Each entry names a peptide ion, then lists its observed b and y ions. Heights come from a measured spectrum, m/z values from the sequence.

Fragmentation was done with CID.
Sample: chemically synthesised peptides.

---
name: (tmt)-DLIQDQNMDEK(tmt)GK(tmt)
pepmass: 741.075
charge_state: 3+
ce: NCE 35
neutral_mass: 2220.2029
productMz: [345.197, 376.276, 395.781, 433.297, 458.281, 460.302, 517.816, 571.365, 583.336, 640.358, 699.424, 704.387, 761.900, 790.555, 814.451, 825.930, 882.472, 894.964, 919.598, 923.474, 939.014, 942.509, 1034.625, 1056.552, 1165.665, 1187.593, 1279.708, 1302.620, 1407.767, 1431.662]
h: [190, 60, 210, 140, 180, 999, 80, 220, 90, 80, 130, 759, 120, 40, 619, 160, 140, 140, 70, 70, 360, 60, 729, 40, 20, 30, 10, 320, 10, 40]
assignment: ["b1+", "y1+", "y3++", "y2+", "b2+", "y4++", "y5++", "b3+", "y6++", "y7++", "b4+", "y8++", "y9++", "y3+", "b5+", "y10++", "y11++", "b11++", "y4+", "b12++", "y12++", "b6+", "y5+", "b7+", "y6+", "b8+", "y7+", "b9+", "y8+", "b10+"]

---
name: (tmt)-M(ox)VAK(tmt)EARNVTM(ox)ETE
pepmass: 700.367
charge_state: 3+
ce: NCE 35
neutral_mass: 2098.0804
productMz: [517.309, 861.948, 1066.483]
h: [999, 666, 666]
assignment: ["b5++", "y13++", "y9+"]

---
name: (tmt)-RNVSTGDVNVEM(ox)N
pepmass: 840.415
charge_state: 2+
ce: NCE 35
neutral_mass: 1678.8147
productMz: [409.139, 480.259, 586.815, 599.383, 622.250, 636.349, 686.415, 700.870, 721.319, 774.388, 787.462, 959.511, 1058.579, 1172.622, 1271.691, 1400.733]
h: [37, 296, 259, 74, 111, 222, 74, 777, 185, 407, 37, 999, 148, 111, 185, 111]
assignment: ["y3+", "b7++", "b9++", "b3+", "y5+", "b10++", "b4+", "b11++", "y6+", "b12++", "b5+", "b7+", "b8+", "b9+", "b10+", "b11+"]

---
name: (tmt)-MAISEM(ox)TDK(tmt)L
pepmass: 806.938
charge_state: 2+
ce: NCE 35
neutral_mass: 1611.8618
productMz: [361.211, 432.248, 489.360, 491.260, 545.332, 604.387, 632.364, 705.434, 741.391, 761.406, 852.470, 908.442, 981.512, 1009.490, 1068.544, 1124.516, 1181.629, 1252.666]
h: [150, 290, 999, 10, 330, 110, 100, 110, 390, 240, 80, 40, 50, 30, 270, 589, 90, 100]
assignment: ["b1+", "b2+", "y2+", "y6++", "b3+", "y3+", "b4+", "y4+", "b9++", "b5+", "y5+", "b6+", "y6+", "b7+", "y7+", "b8+", "y8+", "y9+"]

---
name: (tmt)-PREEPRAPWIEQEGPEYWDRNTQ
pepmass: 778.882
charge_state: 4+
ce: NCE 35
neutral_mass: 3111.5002
productMz: [248.124, 371.208, 410.191, 483.324, 491.723, 497.785, 518.268, 530.958, 556.244, 573.644, 581.830, 604.770, 612.367, 616.658, 633.295, 635.665, 668.016, 674.870, 697.802, 731.412, 741.409, 759.022, 761.831, 791.373, 795.933, 819.374, 827.411, 838.462, 859.962, 877.402, 882.895, 924.484, 929.435, 952.994, 975.935, 982.438, 989.484, 1024.461, 1059.979, 1066.042, 1147.574, 1208.533, 1251.078, 1265.555]
h: [45, 76, 15, 61, 45, 15, 121, 61, 30, 409, 15, 409, 45, 560, 545, 999, 76, 76, 121, 379, 151, 318, 91, 30, 182, 515, 91, 15, 288, 30, 30, 560, 30, 726, 272, 242, 15, 30, 30, 318, 121, 91, 15, 61]
assignment: ["y2+", "b4++", "y6++", "b2+", "y7++", "b6++", "y4+", "b11+++", "y8++", "b12+++", "b8++", "y9++", "b3+", "b13+++", "y5+", "b14+++", "b15+++", "b9++", "y11++", "b10++", "b4+", "y18+++", "y12++", "y19+++", "b11++", "y6+", "b18+++", "b5+", "b12++", "y21+++", "y14++", "b13++", "y22+++", "b14++", "y15++", "y7+", "b22+++", "y16++", "y17++", "b16++", "b17++", "y9+", "y20++", "y10+"]

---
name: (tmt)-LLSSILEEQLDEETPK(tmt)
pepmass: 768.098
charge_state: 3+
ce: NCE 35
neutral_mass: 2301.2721
productMz: [343.254, 376.276, 456.338, 473.328, 474.248, 543.370, 574.376, 630.402, 703.419, 743.486, 832.461, 856.570, 947.488, 985.613, 1114.656, 1242.714, 1355.798, 1470.825]
h: [18, 89, 36, 999, 196, 18, 232, 18, 89, 143, 36, 196, 71, 214, 107, 71, 71, 54]
assignment: ["b1+", "y1+", "b2+", "y2+", "y6++", "b3+", "y3+", "b4+", "y4+", "b5+", "y5+", "b6+", "y6+", "b7+", "b8+", "b9+", "b10+", "b11+"]